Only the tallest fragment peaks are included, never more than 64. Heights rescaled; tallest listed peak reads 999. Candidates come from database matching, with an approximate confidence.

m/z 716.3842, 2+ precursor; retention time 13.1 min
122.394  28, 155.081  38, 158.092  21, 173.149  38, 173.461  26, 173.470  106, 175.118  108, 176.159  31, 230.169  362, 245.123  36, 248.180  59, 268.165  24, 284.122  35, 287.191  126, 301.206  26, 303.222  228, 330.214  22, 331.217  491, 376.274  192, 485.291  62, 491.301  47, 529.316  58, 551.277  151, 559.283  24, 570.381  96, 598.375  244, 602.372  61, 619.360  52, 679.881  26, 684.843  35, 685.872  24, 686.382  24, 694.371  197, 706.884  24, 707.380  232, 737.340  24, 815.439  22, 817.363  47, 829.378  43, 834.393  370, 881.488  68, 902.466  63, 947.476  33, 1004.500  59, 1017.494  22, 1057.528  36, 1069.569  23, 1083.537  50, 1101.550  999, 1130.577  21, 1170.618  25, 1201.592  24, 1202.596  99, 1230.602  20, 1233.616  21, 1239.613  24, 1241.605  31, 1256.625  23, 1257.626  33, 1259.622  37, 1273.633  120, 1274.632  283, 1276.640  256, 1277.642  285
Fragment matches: y1 at 175.118, y5 at 551.277, y7 at 737.340, y8 at 834.393, y9 at 947.476, y10 at 1004.500, y11 at 1101.550, b1 at 331.217, b3 at 485.291, b4 at 598.375, b7 at 881.488, b9 at 1069.569, b10 at 1170.618, y1-NH3 at 158.092, y2-NH3 at 245.123, y8-NH3 at 817.363, y11-H2O at 1083.537, a1 at 303.222, a4 at 570.381, parent-H2O^2 at 707.380, internal PG at 155.081, internal PGL at 268.165, internal PGE at 284.122, cleaved tag at 230.169
Matches:
  [TMT6plex]-TPGLPGESTTSR (prob. 0.99)
PTMs: a TMT 6/10/11-plex tag on the N-terminus; Chemical formula: C57[13C]4H103N16[15N]O22; Error: -2.1 ppm; Intensity explained: 59%; Bond coverage: 9 of 11; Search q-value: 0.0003; Protein: Putative mitochondrial phosphate carrier protein (CTHT_0005820, G0RY88); Taxon: Chaetomium thermophilum; Precursor neutral mass: 1430.754 Da; Order not fixed by the main ion series: G6-E7, S8-T9
Likely interfering peptide: [TMT6plex]-ALDSPSVQAASR, charge 2, m/z 715.89; its peaks: b3 at 529.316, y8 at 815.439, y9 at 902.466, y10 at 1017.494, y11 at 1130.577

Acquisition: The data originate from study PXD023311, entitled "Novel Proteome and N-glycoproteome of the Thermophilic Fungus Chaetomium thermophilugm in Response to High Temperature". Organism: Thermochaetoides thermophila. Sample details: strain: CGMCC 3.17990; material: mycelium; medium: CCM medium; time: 3 days growth; temperature: 30, 50 and 55 °C mixed in one TMT set; fraction: 18. Digestion protease: trypsin. Recorded with HCD fragmentation (instrument: Q Exactive Plus).